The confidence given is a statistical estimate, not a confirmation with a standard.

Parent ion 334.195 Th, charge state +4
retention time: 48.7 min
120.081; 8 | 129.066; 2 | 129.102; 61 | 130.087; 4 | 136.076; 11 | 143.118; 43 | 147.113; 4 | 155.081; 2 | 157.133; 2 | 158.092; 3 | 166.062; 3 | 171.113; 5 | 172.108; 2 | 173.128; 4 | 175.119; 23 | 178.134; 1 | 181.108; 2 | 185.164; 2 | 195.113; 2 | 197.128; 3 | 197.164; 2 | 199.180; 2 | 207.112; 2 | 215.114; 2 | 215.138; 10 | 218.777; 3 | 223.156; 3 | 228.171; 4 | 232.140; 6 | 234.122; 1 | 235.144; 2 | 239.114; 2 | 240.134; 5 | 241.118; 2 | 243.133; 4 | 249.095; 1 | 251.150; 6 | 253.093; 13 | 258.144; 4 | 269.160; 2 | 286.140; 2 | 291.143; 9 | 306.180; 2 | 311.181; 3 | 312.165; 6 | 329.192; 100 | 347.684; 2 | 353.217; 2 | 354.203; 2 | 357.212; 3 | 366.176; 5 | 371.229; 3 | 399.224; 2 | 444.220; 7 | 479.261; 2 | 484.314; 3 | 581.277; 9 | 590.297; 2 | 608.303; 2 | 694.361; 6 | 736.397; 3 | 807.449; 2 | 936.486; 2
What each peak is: 143.118 a(2) | 155.081 int. PG | 158.092 y(1)-17 | 171.113 b(2) | 175.119 y(1) | 215.114 y(2)-17 | 215.138 int. EI-28 | 223.156 int. IH-28 | 228.171 int. VK | 232.140 y(2) | 240.134 int. KE-18 | 243.133 int. EI | 251.150 int. IH | 253.093 int. HD | 258.144 int. KE | 291.143 y(5)(2+) | 311.181 y(3)-18 | 312.165 y(3)-17 | 329.192 y(3) | 347.684 y(6)(2+) | 353.217 int. KEI-18 | 357.212 int. VKE | 366.176 int. IHD | 371.229 int. KEI | 444.220 y(4) | 479.261 int. IIHD | 484.314 int. KEII | 581.277 y(5) | 694.361 y(6) | 807.449 y(7) | 936.486 y(8)
Ranking:
1) GLVKEIIHDPGR	99%
Intensity explained: 67% | Bond coverage: 9 of 11 | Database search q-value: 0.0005 | Precursor neutral mass: 1332.751 Da | Order taken from the database: G1-L2, V3-K4

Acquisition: Cleaved with trypsin. The instrument was Q Exactive, and the fragmentation method was HCD.